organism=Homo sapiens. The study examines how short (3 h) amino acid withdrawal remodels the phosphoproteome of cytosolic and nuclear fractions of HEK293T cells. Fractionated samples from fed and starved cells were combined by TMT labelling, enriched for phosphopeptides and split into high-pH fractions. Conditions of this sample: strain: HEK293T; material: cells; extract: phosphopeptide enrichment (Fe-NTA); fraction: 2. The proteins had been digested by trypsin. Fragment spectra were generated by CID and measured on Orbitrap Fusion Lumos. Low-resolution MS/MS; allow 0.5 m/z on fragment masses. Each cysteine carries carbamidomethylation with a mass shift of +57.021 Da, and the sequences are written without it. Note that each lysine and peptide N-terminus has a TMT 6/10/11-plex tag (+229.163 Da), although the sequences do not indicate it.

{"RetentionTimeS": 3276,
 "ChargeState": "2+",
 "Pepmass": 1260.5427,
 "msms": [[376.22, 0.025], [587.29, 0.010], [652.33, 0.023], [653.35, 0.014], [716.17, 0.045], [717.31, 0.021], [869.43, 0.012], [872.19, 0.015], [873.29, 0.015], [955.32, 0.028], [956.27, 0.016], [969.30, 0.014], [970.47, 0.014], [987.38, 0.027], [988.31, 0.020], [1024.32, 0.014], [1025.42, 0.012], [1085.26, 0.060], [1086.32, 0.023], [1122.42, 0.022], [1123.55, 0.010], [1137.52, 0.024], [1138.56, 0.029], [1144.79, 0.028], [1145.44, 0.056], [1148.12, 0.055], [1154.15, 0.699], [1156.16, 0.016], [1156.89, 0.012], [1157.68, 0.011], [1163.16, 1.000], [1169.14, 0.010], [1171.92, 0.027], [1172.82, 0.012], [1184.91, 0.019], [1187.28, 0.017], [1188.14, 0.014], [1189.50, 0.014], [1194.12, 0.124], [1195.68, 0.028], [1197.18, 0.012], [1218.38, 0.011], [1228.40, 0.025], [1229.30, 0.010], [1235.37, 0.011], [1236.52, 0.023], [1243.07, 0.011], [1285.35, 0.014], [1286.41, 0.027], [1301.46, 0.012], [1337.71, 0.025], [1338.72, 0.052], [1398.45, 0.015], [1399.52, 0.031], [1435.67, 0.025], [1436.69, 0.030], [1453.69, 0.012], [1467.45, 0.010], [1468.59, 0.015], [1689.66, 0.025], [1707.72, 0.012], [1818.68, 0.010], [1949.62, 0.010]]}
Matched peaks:
- y1, 376.22
- y3, 652.33
- b4, 716.17
- b4 M+1, 717.31
- b6-H3PO4, 872.19
- y6, 955.32
- y6 M+1, 956.27
- b7-H3PO4, 987.38
- b7-H3PO4 M+1, 988.31
- b7, 1085.26
- b7 M+1, 1086.32
- y7, 1122.42
- y7 M+1, 1123.55
- y8-H3PO4, 1137.52
- y10-H3PO4, 1337.71
- y10, 1435.67
- b11-H3PO4, 1467.45
Possible identities:
* DNQES[Phospho]SDAELS[Phospho]SSEYIK (prob. 40%)
* DNQESS[Phospho]DAELS[Phospho]SSEYIK (prob. 30%)
* DNQES[Phospho]SDAELSSS[Phospho]EYIK (prob. 5%)
* DNQESS[Phospho]DAELSSS[Phospho]EYIK (prob. 5%)